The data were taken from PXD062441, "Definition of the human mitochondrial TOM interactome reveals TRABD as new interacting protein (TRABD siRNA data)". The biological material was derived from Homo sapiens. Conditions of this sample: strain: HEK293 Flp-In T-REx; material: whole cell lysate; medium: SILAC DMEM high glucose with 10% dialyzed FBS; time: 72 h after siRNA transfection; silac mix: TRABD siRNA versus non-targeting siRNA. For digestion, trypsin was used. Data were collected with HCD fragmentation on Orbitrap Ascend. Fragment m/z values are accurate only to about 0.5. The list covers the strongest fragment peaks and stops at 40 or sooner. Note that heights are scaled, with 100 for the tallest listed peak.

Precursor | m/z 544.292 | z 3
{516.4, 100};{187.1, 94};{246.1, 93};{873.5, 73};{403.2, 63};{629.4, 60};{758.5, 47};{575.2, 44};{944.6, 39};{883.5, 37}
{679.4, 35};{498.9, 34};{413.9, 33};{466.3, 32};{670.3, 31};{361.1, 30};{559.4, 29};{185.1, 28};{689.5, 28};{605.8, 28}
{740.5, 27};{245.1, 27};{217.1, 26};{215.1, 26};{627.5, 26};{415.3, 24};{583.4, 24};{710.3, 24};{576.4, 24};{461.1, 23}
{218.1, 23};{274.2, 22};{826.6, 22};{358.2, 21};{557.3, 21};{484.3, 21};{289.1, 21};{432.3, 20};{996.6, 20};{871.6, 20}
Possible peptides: {"C(+57.02)LFTLLGHLDYIR(+10.01)": 0.99}
Calculated monoisotopic mass: 1629.8577 Da
Matched intensity: 33%
Cleavages seen: 8 of 12
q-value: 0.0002
Source protein: Coatomer subunit alpha (COPA, P53621)
Location: 85-97
Precursor neutral mass: 1629.854 Da
Interpreted peaks: y1 at 185.1 | a2 at 246.1 | b2 at 274.2 | b7(2+) or b3-H2O at 403.2 | y6(2+) at 413.9 | y3 at 461.1 | y8(2+) at 498.9 | y10(2+) at 605.8 | y11(2+) at 679.4 | y5 at 689.5 | y6 at 826.6 | y7 at 883.5 | y8 at 996.6